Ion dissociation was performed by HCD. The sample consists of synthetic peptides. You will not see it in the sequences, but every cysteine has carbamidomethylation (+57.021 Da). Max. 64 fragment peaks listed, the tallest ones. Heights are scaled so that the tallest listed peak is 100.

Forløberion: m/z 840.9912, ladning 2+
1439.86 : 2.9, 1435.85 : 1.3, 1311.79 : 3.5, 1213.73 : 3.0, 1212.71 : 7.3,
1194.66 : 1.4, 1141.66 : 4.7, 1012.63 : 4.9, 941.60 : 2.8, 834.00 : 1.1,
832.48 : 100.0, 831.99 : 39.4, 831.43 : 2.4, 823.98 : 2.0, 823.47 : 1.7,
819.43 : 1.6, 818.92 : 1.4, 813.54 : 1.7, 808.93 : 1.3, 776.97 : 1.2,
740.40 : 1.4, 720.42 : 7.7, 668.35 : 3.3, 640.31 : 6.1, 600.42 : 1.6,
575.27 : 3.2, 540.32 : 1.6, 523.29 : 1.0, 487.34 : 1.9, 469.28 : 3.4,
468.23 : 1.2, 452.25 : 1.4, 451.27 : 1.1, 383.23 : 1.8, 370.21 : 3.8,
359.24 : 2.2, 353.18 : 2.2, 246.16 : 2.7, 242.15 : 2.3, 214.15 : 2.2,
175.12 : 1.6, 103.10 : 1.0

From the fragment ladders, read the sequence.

The precursor, m/z 840.9912 with charge state 2+, has neutral mass 1679.968 Da.

y series from the C-terminal end, starting value H2O + H+ (19.018):
y1 175.12: +156.10 = R
y2 246.16: +71.04 = A
y3 359.24: +113.08 = L/I
y4 487.34: +128.10 = K
y5 600.42: +113.08 = L/I
y7 813.54: +213.12 = possibly G + R, or N + V
y8 941.60: +128.06 = Q
y9 1012.63: +71.03 = A
y10 1141.66: +129.03 = E
y11 1212.71: +71.05 = A
y12 1311.79: +99.08 = V
y13 1439.86: +128.07 = Q
Interval from the last y ion to the full peptide (MH+): 241.12 = a gap, left open

b-ion ladder, read starting at the N-terminus, from a single proton (1.007):
b2 242.15: +241.14 = possibly L/I + Q
b3 370.21: +128.06 = Q
b4 469.28: +99.07 = V
b5 540.32: +71.04 = A
b7 740.40: +200.08 = possibly A + E
b ion 1194.66: +454.26 = a gap, left open
b ion 1435.85: +241.19 = possibly K + L/I
Subtract the last b ion from the whole peptide (MH+, less water): 227.11 = possibly L/I + N, or Q + V

Result: [241.14 Da]QVAEAQ[213.12 Da]LKLAR, incomplete where a mass is shown. Any L could be I.

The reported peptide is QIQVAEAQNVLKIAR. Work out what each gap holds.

The gap of 241.14 is QI, calculated 241.143.
The gap of 213.12 is NV, calculated 213.111.
Whole peptide: calculated 1679.968 Da, measured 1679.968.

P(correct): 99%
Fragment assignments: y1 at 175.12, y2 at 246.16, y3 at 359.24, y4 at 487.34, y5 at 600.42, y7 at 813.54, y8 at 941.60, y9 at 1012.63, y10 at 1141.66, y11 at 1212.71, y12 at 1311.79, y13 at 1439.86, y13++ at 720.42, y14++ at 776.97, b2 at 242.15, b3 at 370.21, b4 at 469.28, b5 at 540.32, b7 at 740.40, b11 at 1194.66, b13 at 1435.85, b3-NH3 at 353.18, b4-H2O at 451.27, b4-NH3 at 452.25, b5-NH3 at 523.29, a2 at 214.15, parent-H2O++ at 831.99, parent-NH3++ at 832.48